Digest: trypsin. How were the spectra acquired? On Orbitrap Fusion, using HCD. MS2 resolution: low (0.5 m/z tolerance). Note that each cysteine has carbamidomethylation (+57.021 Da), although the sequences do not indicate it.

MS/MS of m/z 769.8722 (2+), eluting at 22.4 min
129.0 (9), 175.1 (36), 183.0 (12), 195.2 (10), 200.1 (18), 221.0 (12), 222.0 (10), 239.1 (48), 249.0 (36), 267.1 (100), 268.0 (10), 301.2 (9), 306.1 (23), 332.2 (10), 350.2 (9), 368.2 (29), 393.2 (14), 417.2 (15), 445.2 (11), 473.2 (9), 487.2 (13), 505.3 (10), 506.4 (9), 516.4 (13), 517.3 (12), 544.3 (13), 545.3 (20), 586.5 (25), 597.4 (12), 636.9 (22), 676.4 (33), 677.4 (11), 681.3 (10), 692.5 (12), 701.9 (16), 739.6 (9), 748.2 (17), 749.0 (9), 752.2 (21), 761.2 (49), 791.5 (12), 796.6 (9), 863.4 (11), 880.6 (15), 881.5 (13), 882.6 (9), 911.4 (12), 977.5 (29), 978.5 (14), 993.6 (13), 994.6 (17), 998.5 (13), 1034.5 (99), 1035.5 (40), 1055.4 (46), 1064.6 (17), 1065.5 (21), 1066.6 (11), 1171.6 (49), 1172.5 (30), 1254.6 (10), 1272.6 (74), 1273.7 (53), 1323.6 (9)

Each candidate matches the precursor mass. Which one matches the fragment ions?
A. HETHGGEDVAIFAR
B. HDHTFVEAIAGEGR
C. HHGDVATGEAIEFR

Option A. Matching b and y ions: 17 for A, 1 for B and 3 for C.

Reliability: 99%
Peak labels: 175.1 y1, 239.1 a2, 267.1 b2, 350.2 b3-H2O, 368.2 b3, 393.2 y3, 487.2 b4-H2O, 505.3 b4, 544.3 b5-H2O, 586.5 y11 2+, 636.9 y12 2+, 676.4 y6, 677.4 y6 M+1, 748.2 b7, 749.0 b7 M+1, 761.2 precursor-H2O 2+, 791.5 y7, 863.4 b8, 977.5 y9, 978.5 y9 M+1, 1034.5 y10, 1035.5 y10 M+1, 1171.6 y11, 1172.5 y11 M+1, 1254.6 y12-H2O, 1272.6 y12, 1273.7 y12 M+1